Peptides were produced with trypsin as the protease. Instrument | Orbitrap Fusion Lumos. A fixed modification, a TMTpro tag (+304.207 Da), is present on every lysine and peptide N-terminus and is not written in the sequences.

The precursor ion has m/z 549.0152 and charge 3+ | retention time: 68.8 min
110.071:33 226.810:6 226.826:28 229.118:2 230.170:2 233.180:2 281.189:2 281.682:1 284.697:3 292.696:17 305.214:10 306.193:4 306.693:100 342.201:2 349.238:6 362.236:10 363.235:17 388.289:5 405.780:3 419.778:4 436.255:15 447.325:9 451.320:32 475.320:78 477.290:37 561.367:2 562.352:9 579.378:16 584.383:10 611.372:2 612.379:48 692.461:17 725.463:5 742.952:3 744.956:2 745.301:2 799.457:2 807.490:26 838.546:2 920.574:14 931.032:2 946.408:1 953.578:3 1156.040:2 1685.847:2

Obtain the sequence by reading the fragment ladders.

From precursor m/z 549.0152 and charge 3+, the neutral mass comes to 1644.024 Da.

For the y series, read from the C-terminus and start from water plus a proton (19.018):
y1 451.320: +432.302 = K(+304.21)
y2 579.378: +128.058 = Q
y3 692.461: +113.083 = L/I
y4 807.490: +115.029 = D
y5 920.574: +113.084 = L/I
Intact peptide (MH+) less the final y ion: 724.46 = unidentified residues

We read the b series from the N-terminus, starting from a proton (1.007):
b1 362.236: +361.229 = G with the terminal +304.21
b2 475.320: +113.084 = L/I
b3 612.379: +137.059 = H
b4 725.463: +113.084 = L/I
b5 838.546: +113.083 = L/I
b6 953.578: +115.032 = D
Last b ion to MH+ minus water: 673.44 = unidentified residues

The peptide matched here is GIHIIDLQK; its mass is calculated as 1644.022 Da. These steps cannot tell L from I.

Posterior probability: 99%
Annotation: 306.693 is b3++, 475.320 is b2, 612.379 is b3, 477.290 is b6++, 110.071 is imm(H), 451.320 is y1, 807.490 is y4, 363.235 is b4++, 692.461 is y3, 579.378 is y2, 920.574 is y5, 584.383 is a3, 362.236 is b1, 305.214 is tag ion, 447.325 is a2, 562.352 is y2-NH3, 725.463 is b4, 419.778 is b5++, 953.578 is b6, 561.367 is y2-H2O, 229.118 is int ID, 342.201 is int IID, 838.546 is b5, 281.682 is y2-NH3++